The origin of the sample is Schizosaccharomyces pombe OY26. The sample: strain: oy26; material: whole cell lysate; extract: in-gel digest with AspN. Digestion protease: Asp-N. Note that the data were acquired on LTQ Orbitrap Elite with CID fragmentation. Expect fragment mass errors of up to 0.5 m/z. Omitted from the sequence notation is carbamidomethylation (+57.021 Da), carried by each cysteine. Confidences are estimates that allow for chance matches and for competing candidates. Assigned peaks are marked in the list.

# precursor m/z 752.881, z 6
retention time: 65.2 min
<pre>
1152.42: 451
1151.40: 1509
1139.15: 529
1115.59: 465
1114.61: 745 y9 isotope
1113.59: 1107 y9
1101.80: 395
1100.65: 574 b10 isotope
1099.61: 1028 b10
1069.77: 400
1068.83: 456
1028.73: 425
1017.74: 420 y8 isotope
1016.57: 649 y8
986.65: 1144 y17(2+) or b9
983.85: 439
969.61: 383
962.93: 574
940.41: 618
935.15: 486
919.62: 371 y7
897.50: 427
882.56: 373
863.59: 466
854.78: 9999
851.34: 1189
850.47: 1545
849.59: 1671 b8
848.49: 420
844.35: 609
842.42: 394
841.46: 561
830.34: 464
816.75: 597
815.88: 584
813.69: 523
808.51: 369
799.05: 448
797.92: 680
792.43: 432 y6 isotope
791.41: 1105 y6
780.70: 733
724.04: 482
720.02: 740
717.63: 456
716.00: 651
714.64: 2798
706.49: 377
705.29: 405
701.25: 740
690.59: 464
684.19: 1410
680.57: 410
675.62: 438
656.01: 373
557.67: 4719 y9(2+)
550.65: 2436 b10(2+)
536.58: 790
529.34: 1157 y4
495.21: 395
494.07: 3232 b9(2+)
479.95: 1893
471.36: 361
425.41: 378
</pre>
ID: DAQHARVAHIPIEEKQEDSEKEGNIKEAFVPPKFDQPER (prob. 0.98)
Modifications: none; Monoisotopic mass: 4511.2470 Da; Order taken from the database: D1-A8, P11-V30, F34-D35, Q36-R39